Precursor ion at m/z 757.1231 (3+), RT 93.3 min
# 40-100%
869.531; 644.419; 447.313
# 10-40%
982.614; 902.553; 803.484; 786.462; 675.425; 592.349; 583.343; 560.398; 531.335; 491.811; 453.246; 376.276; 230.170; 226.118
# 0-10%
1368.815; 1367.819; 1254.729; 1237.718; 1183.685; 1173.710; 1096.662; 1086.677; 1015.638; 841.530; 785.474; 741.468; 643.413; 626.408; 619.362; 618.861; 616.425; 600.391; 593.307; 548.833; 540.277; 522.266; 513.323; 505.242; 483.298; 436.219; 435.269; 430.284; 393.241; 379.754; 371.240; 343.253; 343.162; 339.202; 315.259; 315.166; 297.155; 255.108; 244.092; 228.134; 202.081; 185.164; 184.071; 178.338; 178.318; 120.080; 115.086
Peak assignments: 644.419 (b4) | 869.531 (b6) | 447.313 (y2) | 803.484 (y5) | 376.276 (y1) | 675.425 (y4) | 560.398 (y3) | 902.553 (y6) | 226.118 (internal PQ) | 531.335 (b3) | 230.170 (cleaved tag) | 982.614 (b7) | 453.246 (internal PQLN) | 786.462 (y5-NH3) | 1015.638 (y7) | 626.408 (b4-H2O) | 616.425 (a4) | 297.155 (internal LNS-H2O) | 785.474 (y5-H2O) | 1254.729 (b10) | 339.202 (internal LPQ) | 228.134 (internal LN) | 343.253 (b1) | 202.081 (internal NS) | 1096.662 (b8) | 343.162 (internal VQD) | 513.323 (b3-H2O) | 244.092 (internal QD) | 1368.815 (b11 13C) | 1183.685 (b9) | 841.530 (a6) | 430.284 (b2) | 1367.819 (b11) | 1086.677 (y8) | 393.241 (y5-H2O²⁺) | 1173.710 (y9) | 315.259 (a1) | 315.166 (internal LNS) | 184.071 (internal NS-H2O) | 741.468 (b5) | 540.277 (internal PQLNS)
Candidates:
  (tmt)-ISTLPQLNSALVQDLAK(tmt) (confident, 99%)
Mods: a TMT 6/10/11-plex tag on the N-terminus and a TMT 6/10/11-plex tag on K17
Molecular formula: C96[13C]8H179N23[15N]2O30
Theoretical neutral mass: 2268.3459 Da
Cleavages seen: 16 of 16
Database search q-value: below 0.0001
Protein: G2/mitotic-specific cyclin-B1 (CCNB1, P14635)
Residues: 412-428
Neutral mass: 2268.347 Da
Residues whose order the peaks leave open: none

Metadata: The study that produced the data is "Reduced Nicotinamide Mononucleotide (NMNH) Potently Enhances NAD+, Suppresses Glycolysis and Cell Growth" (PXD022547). Organism of origin: Homo sapiens. Recorded for this sample: material: cultured cells. The peptides come from proteins digested with trypsin. Run on Orbitrap Fusion Lumos, fragmented with HCD.